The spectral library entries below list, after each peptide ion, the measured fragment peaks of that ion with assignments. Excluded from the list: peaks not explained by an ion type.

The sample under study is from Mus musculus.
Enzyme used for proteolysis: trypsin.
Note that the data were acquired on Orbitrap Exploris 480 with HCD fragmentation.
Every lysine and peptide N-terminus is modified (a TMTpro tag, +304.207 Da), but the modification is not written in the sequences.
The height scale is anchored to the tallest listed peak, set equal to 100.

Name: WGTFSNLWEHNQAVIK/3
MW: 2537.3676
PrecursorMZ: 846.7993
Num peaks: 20
110.0717 64 imm. H
120.0812 15 imm. F
159.0919 37 imm. W
252.1092 15 int HN
305.2142 42 tag ion
451.3202 100 y(1)
463.2989 11 a(1)
491.2943 19 b(1)
564.4050 49 y(2)
649.3644 20 b(3)
663.4739 27 y(3)
734.5113 29 y(4)
796.4334 15 b(4)
838.9131 11 b(11)²⁺
883.4647 12 b(5)
902.9417 12 b(12)²⁺
976.6127 13 y(6)
997.5081 45 b(6)
1110.5927 39 b(7)
1425.7136 18 b(9)
Chance of being right: 99%

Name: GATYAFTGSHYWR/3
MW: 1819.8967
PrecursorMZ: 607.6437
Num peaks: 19
110.0718 49 imm. H
120.0813 90 imm. F
136.0760 100 imm. Y
175.1193 42 y(1)
305.2146 13 tag ion
361.1990 14 y(2)
433.2736 25 b(2)
516.3118 29 b(3)-H2O
524.2628 24 y(3)
534.3224 79 b(3)
661.3224 16 y(4)
669.3917 18 a(4)
679.3765 12 b(4)-H2O
697.3865 56 b(4)
768.4240 47 b(5)
805.3762 45 y(6)
906.4241 44 y(7)
1053.4930 25 y(8)
1124.5295 13 y(9)
Chance of being right: 99%

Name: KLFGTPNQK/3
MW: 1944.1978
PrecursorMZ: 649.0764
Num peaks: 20
212.1032 10 int PN
305.2144 29 tag ion
340.1620 8 int PNQ
369.2622 14 b(1)²⁺
425.8042 16 b(2)²⁺
451.3206 42 y(1)
499.3391 9 b(3)²⁺
527.8505 16 b(4)²⁺
562.3528 10 y(2)-NH3
578.3748 20 b(5)²⁺
579.3784 21 y(2)
693.4238 17 y(3)
737.5191 20 b(1)
790.4767 100 y(4)
850.6024 10 b(2)
948.5453 17 y(6)
1054.6923 10 b(4)
1095.6143 12 y(7)
1155.7427 11 b(5)
1208.7010 8 y(8)
Chance of being right: 99%